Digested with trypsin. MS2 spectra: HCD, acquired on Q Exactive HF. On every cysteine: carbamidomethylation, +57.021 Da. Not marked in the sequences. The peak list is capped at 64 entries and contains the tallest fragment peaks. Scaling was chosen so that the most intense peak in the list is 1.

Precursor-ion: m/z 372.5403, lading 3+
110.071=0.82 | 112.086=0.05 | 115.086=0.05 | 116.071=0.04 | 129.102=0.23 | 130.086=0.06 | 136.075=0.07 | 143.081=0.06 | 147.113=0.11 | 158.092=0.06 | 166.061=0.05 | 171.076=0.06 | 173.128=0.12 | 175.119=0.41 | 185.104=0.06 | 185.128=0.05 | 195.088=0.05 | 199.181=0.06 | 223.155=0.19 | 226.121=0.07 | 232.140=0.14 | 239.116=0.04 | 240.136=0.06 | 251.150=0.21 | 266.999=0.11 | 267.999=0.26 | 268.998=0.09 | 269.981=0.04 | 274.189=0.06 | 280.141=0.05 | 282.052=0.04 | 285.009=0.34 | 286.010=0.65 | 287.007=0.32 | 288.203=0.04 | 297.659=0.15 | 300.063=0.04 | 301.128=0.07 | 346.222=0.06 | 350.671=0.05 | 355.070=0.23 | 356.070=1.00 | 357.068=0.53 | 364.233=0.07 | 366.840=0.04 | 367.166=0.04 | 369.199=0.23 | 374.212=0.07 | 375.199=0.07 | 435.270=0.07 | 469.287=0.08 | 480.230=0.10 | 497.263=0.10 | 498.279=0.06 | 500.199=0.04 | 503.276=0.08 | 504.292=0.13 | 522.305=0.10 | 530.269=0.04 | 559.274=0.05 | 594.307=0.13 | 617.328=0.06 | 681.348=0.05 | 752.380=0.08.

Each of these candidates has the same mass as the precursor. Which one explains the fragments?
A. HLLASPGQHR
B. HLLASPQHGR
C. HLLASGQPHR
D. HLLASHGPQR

Answer: B, HLLASPQHGR.

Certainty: very strong, 99%
Peak identities:
- 110.071: imm H
- 175.119: y1
- 369.199: y3
- 251.150: b2
- 223.155: a2
- 297.659: y5 2+
- 232.140: y2
- 594.307: y5
- 504.292: b5-H2O
- 522.305: b5
- 480.230: y4-NH3
- 497.263: y4
- 752.380: y7
- 435.270: b4
- 374.212: b7 2+
- 364.233: b3
- 346.222: b3-H2O
- 158.092: y1-NH3
- 185.104: y3 2+
- 681.348: y6
- 112.086: imm R-NH3